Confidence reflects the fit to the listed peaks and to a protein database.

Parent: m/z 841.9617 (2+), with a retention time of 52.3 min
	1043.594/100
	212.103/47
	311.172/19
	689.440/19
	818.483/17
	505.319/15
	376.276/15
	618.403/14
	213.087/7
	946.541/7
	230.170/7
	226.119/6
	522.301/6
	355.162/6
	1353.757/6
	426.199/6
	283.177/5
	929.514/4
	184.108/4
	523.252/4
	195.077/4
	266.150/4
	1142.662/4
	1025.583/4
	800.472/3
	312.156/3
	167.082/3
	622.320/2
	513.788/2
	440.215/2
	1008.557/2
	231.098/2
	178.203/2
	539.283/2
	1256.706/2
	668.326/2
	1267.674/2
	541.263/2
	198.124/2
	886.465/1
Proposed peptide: ETVPNVPQEALEK[+229.1629]
Confidence: secure
Formula: C71[13C]4H124N17[15N]O25 | Mass error: -0.1 ppm | Intensity explained: 93% | Bond coverage: 11 of 12 | Observed mass: 1681.909 Da | Order taken from the database: E1-T2
Peak assignments: 1043.594 (y7); 212.103 (int(PN)); 311.172 (int(VPN)); 689.440 (y4); 818.483 (y5); 505.319 (y2); 376.276 (y1); 618.403 (y3); 213.087 (b2-H2O); 946.541 (y6); 230.170 (intact tag); 226.119 (int(PQ)); 522.301 (y7++); 355.162 (int(PQE)); 1353.757 (y10); 426.199 (int(PQEA)); 929.514 (y6-NH3); 184.108 (int(PN-CO)); 523.252 (b5-H2O); 1142.662 (y8); 1025.583 (y7-H2O); 800.472 (y5-H2O); 312.156 (b3-H2O); 622.320 (b6-H2O); 513.788 (y7-NH3++); 231.098 (b2); 539.283 (int(PQEAL)); 1256.706 (y9); 668.326 (int(PQEALE)); 541.263 (b5); 198.124 (int(PQ-CO))

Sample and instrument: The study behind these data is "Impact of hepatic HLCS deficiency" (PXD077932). The sample was prepared from Mus musculus. Sample conditions: run type: fraction series; material: liver; genotype: Hlcs floxed; time: 24 h fasted; tmt mix: eGFP-injected control and iCre-injected Hlcs liver knockout; fraction: 8. The enzyme used for digestion was trypsin. Precursors were fragmented using HCD; instrument: Orbitrap Fusion Lumos.